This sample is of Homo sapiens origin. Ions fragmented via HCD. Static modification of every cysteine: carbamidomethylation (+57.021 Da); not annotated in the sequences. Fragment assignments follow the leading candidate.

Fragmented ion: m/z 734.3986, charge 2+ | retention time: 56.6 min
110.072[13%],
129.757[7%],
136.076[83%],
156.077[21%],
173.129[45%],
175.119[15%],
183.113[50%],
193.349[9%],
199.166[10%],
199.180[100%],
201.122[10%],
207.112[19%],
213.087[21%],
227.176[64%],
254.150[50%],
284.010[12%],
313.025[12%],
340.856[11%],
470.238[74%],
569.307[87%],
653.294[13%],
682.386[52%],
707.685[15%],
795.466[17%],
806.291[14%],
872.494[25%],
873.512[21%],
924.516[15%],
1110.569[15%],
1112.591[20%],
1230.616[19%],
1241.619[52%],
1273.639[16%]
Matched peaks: a2+ = 199.180, y5+ = 569.307, y4+ = 470.238, b2+ = 227.176, y6+ = 682.386, y11+ = 1241.619, y1+ = 156.077, y10+ = 1112.591, y7+ = 795.466, y8+ = 924.516, imm(H) = 110.072
Suggested sequence: LLEGMELIVSQVH
Est. probability: 99%
Chemical formula: C65H110N16O20S | Monoisotopic mass: 1466.7803 Da | Mass error: +1.6 ppm | Intensity explained: 51% | Organism: Homo sapiens | Stretches of unproven order: G4-M5, S10-V12